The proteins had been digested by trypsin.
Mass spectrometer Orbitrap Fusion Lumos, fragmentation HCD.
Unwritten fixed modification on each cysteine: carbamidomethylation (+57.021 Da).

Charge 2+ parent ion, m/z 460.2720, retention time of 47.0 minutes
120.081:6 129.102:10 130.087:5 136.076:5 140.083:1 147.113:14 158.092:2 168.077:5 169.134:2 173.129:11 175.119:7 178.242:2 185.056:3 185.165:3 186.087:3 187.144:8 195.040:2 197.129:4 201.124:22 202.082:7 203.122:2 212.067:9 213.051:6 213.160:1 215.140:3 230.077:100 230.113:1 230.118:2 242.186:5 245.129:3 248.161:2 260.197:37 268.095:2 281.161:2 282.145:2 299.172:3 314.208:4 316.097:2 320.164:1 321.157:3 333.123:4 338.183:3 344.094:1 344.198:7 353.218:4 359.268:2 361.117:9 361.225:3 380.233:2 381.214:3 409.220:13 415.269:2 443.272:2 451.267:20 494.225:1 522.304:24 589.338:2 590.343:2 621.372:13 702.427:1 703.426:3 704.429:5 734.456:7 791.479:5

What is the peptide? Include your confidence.
QGLVLAYR (0.99)

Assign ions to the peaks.
Imm-Y 136.076 | a2 158.092 | b2-H2O 168.077 | y1 175.119 | b2 186.087 | b3-H2O 281.161 | b3-NH3 282.145 | b3 299.172 | y2-NH3 321.157 | y2 338.183 | b4-H2O 380.233 | b4-NH3 381.214 | y3 409.220 | parent-H2O++ 451.267 | y4 522.304 | y5 621.372 | y6 734.456 | y7 791.479

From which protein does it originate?
Amylo-alpha-1,6-glucosidase (Moth_1366, Q2RIR0), residues 165 to 172 (not unique: other genes encoding it, 3).

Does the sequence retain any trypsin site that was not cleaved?
The peptide contains none.

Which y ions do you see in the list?
y1, y2, y3, y4, y5, y6 and y7.

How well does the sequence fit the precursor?
Compared with the calculated m/z (460.2716), the error amounts to +0.8 ppm.